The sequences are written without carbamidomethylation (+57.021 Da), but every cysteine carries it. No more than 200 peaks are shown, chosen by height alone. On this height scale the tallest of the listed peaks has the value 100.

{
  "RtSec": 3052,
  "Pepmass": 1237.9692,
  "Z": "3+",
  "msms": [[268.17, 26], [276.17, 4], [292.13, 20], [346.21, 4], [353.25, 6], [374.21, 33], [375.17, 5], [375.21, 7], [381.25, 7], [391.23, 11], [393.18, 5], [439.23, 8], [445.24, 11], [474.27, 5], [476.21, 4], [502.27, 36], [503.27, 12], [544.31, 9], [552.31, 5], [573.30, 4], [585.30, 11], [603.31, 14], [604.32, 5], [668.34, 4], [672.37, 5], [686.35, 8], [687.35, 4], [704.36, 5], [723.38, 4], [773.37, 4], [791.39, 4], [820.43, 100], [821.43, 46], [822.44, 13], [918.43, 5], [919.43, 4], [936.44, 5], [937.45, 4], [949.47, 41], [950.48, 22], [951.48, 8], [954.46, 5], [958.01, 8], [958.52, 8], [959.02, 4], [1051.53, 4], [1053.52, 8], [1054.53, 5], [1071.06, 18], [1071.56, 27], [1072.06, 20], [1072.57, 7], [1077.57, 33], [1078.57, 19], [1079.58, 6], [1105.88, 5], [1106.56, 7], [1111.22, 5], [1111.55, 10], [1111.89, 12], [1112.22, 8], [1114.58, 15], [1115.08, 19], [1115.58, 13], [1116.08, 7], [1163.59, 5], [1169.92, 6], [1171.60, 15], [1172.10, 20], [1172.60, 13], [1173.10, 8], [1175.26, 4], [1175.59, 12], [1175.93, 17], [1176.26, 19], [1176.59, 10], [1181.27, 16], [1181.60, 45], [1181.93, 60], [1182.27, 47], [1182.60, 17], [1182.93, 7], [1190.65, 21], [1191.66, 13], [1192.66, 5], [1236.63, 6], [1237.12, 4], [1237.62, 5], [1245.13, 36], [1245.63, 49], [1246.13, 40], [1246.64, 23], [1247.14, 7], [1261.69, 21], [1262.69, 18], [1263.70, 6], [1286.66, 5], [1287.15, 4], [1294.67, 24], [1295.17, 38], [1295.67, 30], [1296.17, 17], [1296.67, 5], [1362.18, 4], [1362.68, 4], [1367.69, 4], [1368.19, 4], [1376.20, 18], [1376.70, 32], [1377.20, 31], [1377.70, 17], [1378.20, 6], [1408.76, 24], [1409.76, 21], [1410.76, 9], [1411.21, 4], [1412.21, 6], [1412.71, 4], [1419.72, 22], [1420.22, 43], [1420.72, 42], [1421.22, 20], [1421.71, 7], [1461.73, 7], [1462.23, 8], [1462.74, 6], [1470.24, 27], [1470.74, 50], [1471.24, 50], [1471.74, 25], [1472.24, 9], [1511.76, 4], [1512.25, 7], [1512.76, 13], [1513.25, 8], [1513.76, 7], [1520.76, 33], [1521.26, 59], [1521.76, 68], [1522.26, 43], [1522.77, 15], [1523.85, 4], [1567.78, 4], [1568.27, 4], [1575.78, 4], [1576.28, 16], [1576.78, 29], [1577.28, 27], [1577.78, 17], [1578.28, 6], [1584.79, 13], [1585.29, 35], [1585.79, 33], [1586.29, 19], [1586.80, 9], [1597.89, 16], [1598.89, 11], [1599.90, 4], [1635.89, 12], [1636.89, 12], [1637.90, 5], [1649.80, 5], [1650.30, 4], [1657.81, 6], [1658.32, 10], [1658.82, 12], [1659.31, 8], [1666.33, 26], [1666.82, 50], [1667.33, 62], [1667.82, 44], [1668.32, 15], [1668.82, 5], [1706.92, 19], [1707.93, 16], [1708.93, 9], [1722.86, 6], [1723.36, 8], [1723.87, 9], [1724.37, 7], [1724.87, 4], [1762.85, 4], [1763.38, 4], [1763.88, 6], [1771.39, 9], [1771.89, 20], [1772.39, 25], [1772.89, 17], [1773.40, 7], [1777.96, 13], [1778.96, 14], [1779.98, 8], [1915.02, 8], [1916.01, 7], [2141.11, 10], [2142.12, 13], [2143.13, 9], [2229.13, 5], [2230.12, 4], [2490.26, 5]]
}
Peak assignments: y7 (820.43); y27^2 2nd isotope (1521.76); y29^2 2nd isotope (1667.33); y31^3 2nd isotope (1181.93); y27^2 isotope (1521.26); y29^2 isotope (1666.82); y26^2 isotope (1470.74); y26^2 2nd isotope (1471.24); y22^2 isotope (1245.63); y31^3 3rd isotope (1182.27); y7 isotope (821.43); y31^3 isotope (1181.60); y29^2 3rd isotope (1667.82); y27^2 3rd isotope (1522.26); y25^2 isotope (1420.22); y25^2 2nd isotope (1420.72); y8 (949.47); y22^2 2nd isotope (1246.13); y23^2 isotope (1295.17); y22^2 (1245.13); internal PIYQ (502.27); y28^2 isotope (1585.29); internal PIY (374.21); y27^2 (1520.76); y9 (1077.57); y28^2 2nd isotope (1585.79); y24^2 isotope (1376.70); y24^2 2nd isotope (1377.20); y23^2 2nd isotope (1295.67); y28-17^2 isotope (1576.78); y19^2 isotope (1071.56); y28-17^2 2nd isotope (1577.28); y26^2 (1470.24); b3 (268.17); y29^2 (1666.33); y26^2 3rd isotope (1471.74); y31^2 2nd isotope (1772.39); y23^2 (1294.67); y12 (1408.76); y22^2 3rd isotope (1246.64); y8 isotope (950.48); y25^2 (1419.72); y11 (1261.69); y12 isotope (1409.76); y10 (1190.65); y31^2 isotope (1771.89); y19^2 2nd isotope (1072.06); y21^2 isotope (1172.10); y25^2 3rd isotope (1421.22); internal YQ (292.13); y9 isotope (1078.57); y28^2 3rd isotope (1586.29); y15 (1706.92); y20^2 isotope (1115.08); y11 isotope (1262.69); y19^2 (1071.06); y24^2 (1376.20); y23^2 3rd isotope (1296.17); y31^2 3rd isotope (1772.89); y24^2 3rd isotope (1377.70); y28-17^2 3rd isotope (1577.78); y31^3 (1181.27); y28-17^2 (1576.28); y15 isotope (1707.93); y21^2 (1171.60); y20^2 (1114.58); y16 isotope (1778.96); internal PIYQT (603.31); y21^2 2nd isotope (1172.60); y20^2 2nd isotope (1115.58); y27-18^2 2nd isotope (1512.76); y28^2 (1584.79); y19 isotope (2142.12); y10 isotope (1191.66); y7 2nd isotope (822.44); y16 (1777.96); y14 isotope (1636.89); y29-17^2 2nd isotope (1658.82); internal PIYQ isotope (503.27); y14 (1635.89); y29-17^2 isotope (1658.32); y19 (2141.11); y12 2nd isotope (1410.76); y15 2nd isotope (1708.93); y31^2 (1771.39); y30^2 2nd isotope (1723.87); y19 2nd isotope (2143.13); b5 (544.31); y27-18^2 3rd isotope (1513.25); y17 (1915.02); y30^2 isotope (1723.36); y3 (439.23); y17^2 (958.01); y26-17^2 isotope (1462.23); y29-17^2 3rd isotope (1659.31); y16 2nd isotope (1779.98); y17^2 isotope (958.52); y8 2nd isotope (951.48); y21^2 3rd isotope (1173.10); b4 (381.25); y17 isotope (1916.01); internal PIY isotope (375.21); b10-18 (1106.56); y27-18^2 isotope (1512.25); y30^2 3rd isotope (1724.37); y20^2 3rd isotope (1116.08); y19^2 3rd isotope (1072.57); y26-17^2 (1461.73); y29-17^2 (1657.81); y26-17^2 2nd isotope (1462.74); y30^2 (1722.86); a4 (353.25); y11 2nd isotope (1263.70); y9 2nd isotope (1079.58); y10 2nd isotope (1192.66); internal PIYQT isotope (604.32); internal PIYQTT (704.36); internal YQT (393.18); y4 (552.31); b6 (672.37); internal YQT-18 (375.17); y14 2nd isotope (1637.90); y17^2 2nd isotope (959.02); y24-17^2 isotope (1368.19); y25-17^2 (1411.21); y2 (276.17); y6 (723.38); y27-18^2 (1511.76); y28-18^2 (1575.78); y24-17^2 (1367.69)
Putative IDs:
1) AVPIYQTTSYVFNSPEHAANLFALKEPGNIYTR, probability 99%
Mods: none
Monoisotopic mass: 3710.8733 Da
Error: +3.4 ppm
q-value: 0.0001
Protein match: O-acetylhomoserine/O-acetylserine sulfhydrylase (Cthe_1842, A3DGI4)
Location: 27-59
Protein's organism: Acetivibrio thermocellus
Order not shown by the fragments: A1-V2, P15-E16, N20-L21, G28-N29, T32-R33

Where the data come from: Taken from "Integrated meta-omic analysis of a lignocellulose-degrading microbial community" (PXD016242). Proteolysis: trypsin. Acquisition: HCD on Q Exactive.